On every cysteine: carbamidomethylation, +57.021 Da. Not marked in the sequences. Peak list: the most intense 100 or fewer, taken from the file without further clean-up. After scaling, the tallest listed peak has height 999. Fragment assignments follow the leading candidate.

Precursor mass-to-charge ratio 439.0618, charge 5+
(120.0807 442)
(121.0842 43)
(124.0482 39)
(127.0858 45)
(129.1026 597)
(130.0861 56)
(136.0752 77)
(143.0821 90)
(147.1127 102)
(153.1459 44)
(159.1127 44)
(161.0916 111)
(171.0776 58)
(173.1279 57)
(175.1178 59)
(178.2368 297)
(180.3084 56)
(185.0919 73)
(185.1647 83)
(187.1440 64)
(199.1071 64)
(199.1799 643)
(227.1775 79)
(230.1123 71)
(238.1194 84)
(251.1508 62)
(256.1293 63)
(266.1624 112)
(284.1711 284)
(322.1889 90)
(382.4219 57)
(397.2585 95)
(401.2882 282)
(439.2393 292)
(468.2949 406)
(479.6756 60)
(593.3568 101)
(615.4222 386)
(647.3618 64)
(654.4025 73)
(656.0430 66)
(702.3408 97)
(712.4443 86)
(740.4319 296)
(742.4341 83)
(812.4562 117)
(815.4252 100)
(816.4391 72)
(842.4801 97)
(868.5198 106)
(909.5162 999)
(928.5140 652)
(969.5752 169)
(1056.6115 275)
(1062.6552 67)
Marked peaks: 147.1127 [y1 +K], 284.1711 [y2 +H], 397.2585 [y3 +L], 468.2949 [y4 +A], 654.4025 [y6 +SV], 812.4562 [y8 +SA], 909.5162 [y9 +P], 227.1775 [b2 +IL], 928.5140 [b8], 129.1026 [y1-H2O], 130.0861 [y1-NH3], 266.1624 [y2-H2O], 199.1799 [a2], 185.0919 [PS internal], 238.1194 [PSA-H2O internal], 251.1508 [LH internal], 256.1293 [PSA internal], 322.1889 [ALH internal]
Peptide: ILSTIDRELLKPSASVALHK
Conf.: 90%
Mods: none
Calculated monoisotopic mass: 2190.2736 Da
Precursor mass error: -0.4 ppm
Matched intensity: 50%

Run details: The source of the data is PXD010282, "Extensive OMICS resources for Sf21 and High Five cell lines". Organisms in this study: Spodoptera frugiperda and Trichoplusia ni. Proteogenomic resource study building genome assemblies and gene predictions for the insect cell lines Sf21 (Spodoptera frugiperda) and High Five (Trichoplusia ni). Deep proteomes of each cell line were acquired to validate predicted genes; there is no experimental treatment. Conditions of this sample: strain: High Five; material: cells; extract: tryptic peptides, high pH reversed-phase prefractionated; method: MaxQuant Andromeda peak list, HCD FTMS. Protein cleavage by trypsin. The software merged each recognised isotope cluster into one peak at charge 1.